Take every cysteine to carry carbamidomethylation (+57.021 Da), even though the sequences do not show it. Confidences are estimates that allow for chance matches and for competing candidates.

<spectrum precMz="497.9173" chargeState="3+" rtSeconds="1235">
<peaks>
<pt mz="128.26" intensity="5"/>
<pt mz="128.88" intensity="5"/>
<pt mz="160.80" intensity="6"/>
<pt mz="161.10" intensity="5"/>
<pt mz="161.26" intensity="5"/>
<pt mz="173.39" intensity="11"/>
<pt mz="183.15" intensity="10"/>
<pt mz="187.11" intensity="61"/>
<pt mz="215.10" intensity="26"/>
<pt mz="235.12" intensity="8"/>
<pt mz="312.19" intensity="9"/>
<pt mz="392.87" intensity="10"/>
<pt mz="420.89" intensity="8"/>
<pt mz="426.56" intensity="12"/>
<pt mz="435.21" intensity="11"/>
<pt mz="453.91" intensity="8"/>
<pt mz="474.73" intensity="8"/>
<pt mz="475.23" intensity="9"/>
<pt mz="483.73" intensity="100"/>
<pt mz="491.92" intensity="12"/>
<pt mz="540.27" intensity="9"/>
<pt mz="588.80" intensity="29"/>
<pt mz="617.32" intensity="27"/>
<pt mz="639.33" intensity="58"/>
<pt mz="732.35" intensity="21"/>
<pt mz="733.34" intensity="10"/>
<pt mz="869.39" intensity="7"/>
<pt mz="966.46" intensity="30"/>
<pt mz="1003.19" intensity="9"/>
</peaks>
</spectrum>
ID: DVTPIPHN[+0.9840]GCRPK (0.99)
Molecular formula: C63H102N20O20S
Monoisotopic mass: 1490.7300 Da
Mass error: +0.0 ppm
Cleavages seen: 7 of 12
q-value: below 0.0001
Protein: Small ribosomal subunit protein uS11 (rpsK, A0A0D8FX66)
Position in protein: 115-127
Species: Ferrimicrobium acidiphilum
Neutral mass: 1490.730 Da
Residues the ladder does not order: D1-V2, G9-K13
Fragment ions:
m/z 617.32: y5
m/z 732.35: y6
m/z 435.21: y7++
m/z 966.46: y8
m/z 483.73: y8++
m/z 540.27: y9++
m/z 588.80: y10++
m/z 392.87: y10+++
m/z 639.33: y11++
m/z 215.10: b2
m/z 187.11: a2
m/z 491.92: parent-H2O+++
m/z 235.12: internal-PH
m/z 312.19: internal-TPI

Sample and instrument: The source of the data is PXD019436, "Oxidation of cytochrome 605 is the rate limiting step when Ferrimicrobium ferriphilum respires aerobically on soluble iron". In terms of species, the sample is from Ferrimicrobium acidiphilum DSM 19497. The sample: strain: DSM 19497; material: cells. The peptides result from digestion with trypsin. The measurements used Orbitrap Fusion as the mass spectrometer and HCD for fragmentation.